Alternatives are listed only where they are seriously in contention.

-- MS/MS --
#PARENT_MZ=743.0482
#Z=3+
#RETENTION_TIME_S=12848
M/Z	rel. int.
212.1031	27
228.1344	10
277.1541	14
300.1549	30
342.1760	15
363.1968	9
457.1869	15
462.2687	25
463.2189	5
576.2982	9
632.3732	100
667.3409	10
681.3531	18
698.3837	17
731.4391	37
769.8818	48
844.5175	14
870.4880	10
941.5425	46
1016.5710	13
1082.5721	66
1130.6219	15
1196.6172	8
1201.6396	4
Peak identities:
  870.4880 y8
  1082.5721 y10
  1196.6172 y11
  769.8818 y14++
  300.1549 b3
  463.2189 b4
  576.2982 b5
  457.1869 int. PNMN
Assignment: ADLYLIPNMNPDGAFLGHLR
Confidence in the match: 0.90
Chemical formula: C101H155N27O28S
Calculated mass: 2226.1256 Da
Precursor error: -1.3 ppm
Cleavages seen: 7 of 19
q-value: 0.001
Protein match: Peptidase M14 domain-containing protein (PP_2364, Q88KC6)
Protein positions: 205-224
Residues the ladder does not order: A1-L3, P7-M9, P11-D12, G13-R20

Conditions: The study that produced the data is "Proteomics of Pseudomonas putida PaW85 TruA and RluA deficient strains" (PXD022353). The sample was sourced from Pseudomonas putida KT2440. The sample: strain: PaW85 (KT2440 isogenic); material: whole cells; genotype: rluA deletion; medium: M9 glucose + casamino acids; time: mid-log phase. The protease used was trypsin. Spectra from LTQ Orbitrap XL.